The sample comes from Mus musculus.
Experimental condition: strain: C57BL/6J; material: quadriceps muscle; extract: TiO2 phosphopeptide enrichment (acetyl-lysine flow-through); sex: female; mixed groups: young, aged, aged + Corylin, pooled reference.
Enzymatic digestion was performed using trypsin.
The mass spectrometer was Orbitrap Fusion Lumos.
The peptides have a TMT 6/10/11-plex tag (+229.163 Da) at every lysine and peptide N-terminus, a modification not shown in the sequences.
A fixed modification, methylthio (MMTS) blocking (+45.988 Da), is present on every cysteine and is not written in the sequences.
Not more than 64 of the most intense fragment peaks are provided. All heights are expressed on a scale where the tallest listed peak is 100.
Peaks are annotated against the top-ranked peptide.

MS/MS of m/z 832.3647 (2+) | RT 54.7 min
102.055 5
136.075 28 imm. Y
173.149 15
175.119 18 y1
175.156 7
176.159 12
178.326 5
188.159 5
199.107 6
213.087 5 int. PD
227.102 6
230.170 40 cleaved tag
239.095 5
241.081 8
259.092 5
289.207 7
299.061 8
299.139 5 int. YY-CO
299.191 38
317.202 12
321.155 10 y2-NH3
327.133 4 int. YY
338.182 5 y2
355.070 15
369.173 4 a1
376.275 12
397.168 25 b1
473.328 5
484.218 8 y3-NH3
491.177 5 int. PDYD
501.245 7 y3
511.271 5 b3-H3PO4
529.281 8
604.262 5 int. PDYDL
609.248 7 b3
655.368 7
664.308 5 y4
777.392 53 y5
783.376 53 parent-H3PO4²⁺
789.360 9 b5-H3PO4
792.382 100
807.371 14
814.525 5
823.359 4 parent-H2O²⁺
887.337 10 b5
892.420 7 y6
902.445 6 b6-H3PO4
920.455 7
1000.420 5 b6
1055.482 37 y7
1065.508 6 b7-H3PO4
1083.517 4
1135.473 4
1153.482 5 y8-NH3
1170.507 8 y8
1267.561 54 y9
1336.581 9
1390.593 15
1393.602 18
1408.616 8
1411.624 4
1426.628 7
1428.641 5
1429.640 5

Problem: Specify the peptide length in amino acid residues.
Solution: It contains 10 residues.

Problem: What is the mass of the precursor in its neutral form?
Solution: That works out to 1662.715 Da: (m/z − 1.00728) × 2.

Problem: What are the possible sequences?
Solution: S[Phospho]PDYDLYYYR [near certain]

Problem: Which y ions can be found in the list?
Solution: y1, y2, y3, y4, y5, y6, y7, y8 and y9.

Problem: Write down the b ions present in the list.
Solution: b1, b3, b5 and b6.

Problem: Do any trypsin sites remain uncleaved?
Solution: No missed sites.